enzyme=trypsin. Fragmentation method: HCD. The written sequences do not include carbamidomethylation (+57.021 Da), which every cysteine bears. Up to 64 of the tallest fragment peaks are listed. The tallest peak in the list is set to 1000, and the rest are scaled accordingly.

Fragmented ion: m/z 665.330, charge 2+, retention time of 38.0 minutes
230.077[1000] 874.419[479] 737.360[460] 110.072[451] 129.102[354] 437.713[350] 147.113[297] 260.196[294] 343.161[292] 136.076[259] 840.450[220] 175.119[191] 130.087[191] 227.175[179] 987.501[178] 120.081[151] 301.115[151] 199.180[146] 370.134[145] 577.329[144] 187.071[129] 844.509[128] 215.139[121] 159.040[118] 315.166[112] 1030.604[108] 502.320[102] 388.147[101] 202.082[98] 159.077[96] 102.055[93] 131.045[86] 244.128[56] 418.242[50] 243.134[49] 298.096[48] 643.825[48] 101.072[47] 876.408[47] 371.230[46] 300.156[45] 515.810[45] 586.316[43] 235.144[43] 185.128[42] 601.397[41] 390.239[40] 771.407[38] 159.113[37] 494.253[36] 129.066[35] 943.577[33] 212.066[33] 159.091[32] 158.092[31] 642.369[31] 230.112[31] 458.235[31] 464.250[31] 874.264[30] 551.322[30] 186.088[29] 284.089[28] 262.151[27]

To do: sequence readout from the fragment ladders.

Precursor: m/z 665.330; charge: 2+; neutral mass: 1328.645 Da.

y series, read from the C-terminus, starting from water plus a proton (19.018):
y1 175.119: +156.101 = R
y2 262.151: +87.032 = S
y4 464.250: +202.099 = maybe T + T
y5 577.329: +113.079 = L/I
y6 737.360: +160.031 = C(+57.02)
y7 874.419: +137.059 = H
y8 987.501: +113.082 = L/I
The last y ion falls 342.15 short of MH+, which corresponds to unidentified residues

With a proton (1.007) as the starting point, the b ladder from the N-terminus reads:
b1 159.040: +158.033 = D with the terminal +43.01
b2 230.077: +71.037 = A
b3 343.161: +113.084 = L/I

Reading, N- to C-terminus: (+43.01)-DALLHCL(202.099 Da)SR (unresolved stretches are given as masses). Any L could be I.

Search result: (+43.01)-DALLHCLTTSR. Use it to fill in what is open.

202.099: TT, 202.095 by calculation
Whole peptide: calculated 1328.651 Da, measured 1328.645.

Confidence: 0.99
Interpreted peaks: 110.072 = imm(H); 131.045 = a1; 158.092 = y1-NH3; 159.040 = b1; 175.119 = y1; 185.128 = int. AL; 199.180 = int. LL-CO; 202.082 = a2; 212.066 = b2-H2O; 215.139 = int. LT; 227.175 = int. LL; 230.077 = b2; 262.151 = y2; 298.096 = int. HC; 315.166 = a3; 343.161 = b3; 437.713 = y7++; 464.250 = y4; 494.253 = y8++; 577.329 = y5; 586.316 = y10++; 737.360 = y6; 874.419 = y7; 987.501 = y8